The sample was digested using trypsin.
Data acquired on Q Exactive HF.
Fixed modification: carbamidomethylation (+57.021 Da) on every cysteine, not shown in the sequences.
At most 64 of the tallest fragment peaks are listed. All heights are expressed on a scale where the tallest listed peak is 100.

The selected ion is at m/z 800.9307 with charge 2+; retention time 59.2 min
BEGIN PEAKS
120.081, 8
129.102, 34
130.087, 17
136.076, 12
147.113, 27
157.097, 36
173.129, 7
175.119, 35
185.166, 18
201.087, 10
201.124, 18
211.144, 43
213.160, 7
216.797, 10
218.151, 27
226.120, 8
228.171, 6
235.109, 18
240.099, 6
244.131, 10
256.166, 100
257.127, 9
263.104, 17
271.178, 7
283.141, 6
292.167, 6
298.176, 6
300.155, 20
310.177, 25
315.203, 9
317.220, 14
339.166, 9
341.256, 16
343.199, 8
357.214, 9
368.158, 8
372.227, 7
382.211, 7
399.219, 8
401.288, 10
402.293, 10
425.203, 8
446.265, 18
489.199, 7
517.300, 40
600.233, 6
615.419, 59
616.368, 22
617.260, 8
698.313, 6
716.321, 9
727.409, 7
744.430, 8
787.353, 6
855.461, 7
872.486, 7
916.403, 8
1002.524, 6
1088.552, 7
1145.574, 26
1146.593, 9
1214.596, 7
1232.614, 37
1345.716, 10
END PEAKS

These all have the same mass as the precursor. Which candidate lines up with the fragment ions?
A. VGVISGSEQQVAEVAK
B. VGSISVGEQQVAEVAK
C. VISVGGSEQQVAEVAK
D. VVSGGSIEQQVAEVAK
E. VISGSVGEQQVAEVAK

A, that is, VGVISGSEQQVAEVAK. Matched fragment ions of the b and y series: 14 for A, 11 for B, 11 for C, 9 for D and 10 for E.

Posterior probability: 99%
Fragment annotation:
  129.102 a2
  130.087 y1-NH3
  147.113 y1
  157.097 b2
  185.166 int(VI-CO)
  201.087 int(AE)
  201.124 y2-NH3
  213.160 int(VI)
  218.151 y2
  228.171 a3
  256.166 b3
  257.127 int(QQ)
  300.155 int(VAE)
  317.220 y3
  357.214 int(GVIS)
  446.265 y4
  517.300 y5
  616.368 y6
  727.409 y7-NH3
  744.430 y7
  855.461 y8-NH3
  872.486 y8
  1088.552 y10
  1145.574 y11
  1214.596 y12-H2O
  1232.614 y12
  1345.716 y13